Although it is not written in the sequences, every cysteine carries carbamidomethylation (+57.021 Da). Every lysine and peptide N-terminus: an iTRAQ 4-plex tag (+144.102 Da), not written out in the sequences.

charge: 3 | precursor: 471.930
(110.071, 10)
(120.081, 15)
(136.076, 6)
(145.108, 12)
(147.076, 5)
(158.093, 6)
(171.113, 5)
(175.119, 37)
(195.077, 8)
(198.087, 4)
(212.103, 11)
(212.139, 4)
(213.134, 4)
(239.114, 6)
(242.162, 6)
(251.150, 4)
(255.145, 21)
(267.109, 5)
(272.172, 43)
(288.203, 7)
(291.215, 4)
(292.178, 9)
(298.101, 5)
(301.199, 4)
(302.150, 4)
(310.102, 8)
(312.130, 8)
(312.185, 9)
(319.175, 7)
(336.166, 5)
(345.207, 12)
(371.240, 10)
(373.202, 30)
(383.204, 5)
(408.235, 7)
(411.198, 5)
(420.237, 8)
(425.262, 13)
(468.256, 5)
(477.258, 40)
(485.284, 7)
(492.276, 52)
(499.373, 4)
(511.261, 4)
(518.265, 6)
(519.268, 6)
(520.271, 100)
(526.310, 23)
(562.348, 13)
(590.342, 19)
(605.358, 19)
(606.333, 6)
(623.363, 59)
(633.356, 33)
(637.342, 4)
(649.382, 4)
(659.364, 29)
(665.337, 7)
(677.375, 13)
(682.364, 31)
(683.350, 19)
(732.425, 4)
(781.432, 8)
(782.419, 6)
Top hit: PMFIVNT(-h2o)NVPR (prob. 0.90)
Formula: C62[13C]3H104N17[15N]O15S | Theoretical neutral mass: 1412.7720 Da | Taxon: Mus musculus | Order not shown by the fragments: N6-T7
Fragment annotation: 120.081 F immonium | 145.108 cleaved tag | 158.093 y1-NH3 | 175.119 y1 | 198.087 internal-NT(-h2o) | 242.162 b1 | 255.145 y2-NH3 | 272.172 y2 | 312.130 internal-NT(-h2o)N | 345.207 a2 | 371.240 y3 | 373.202 b2 | 411.198 internal-VNT(-h2o)N | 468.256 y4-NH3 | 485.284 y4 | 492.276 a3 | 520.271 b3 | 605.358 a4 | 633.356 b4 | 665.337 y6-NH3 | 682.364 y6 | 732.425 b5 | 781.432 y7

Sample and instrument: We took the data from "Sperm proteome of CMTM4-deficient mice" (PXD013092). Sample species: Mus musculus. Sample conditions: material: sperm; itraq mix: Cmtm4 knockout and wild type. Digestion: trypsin. The data come from Q Exactive.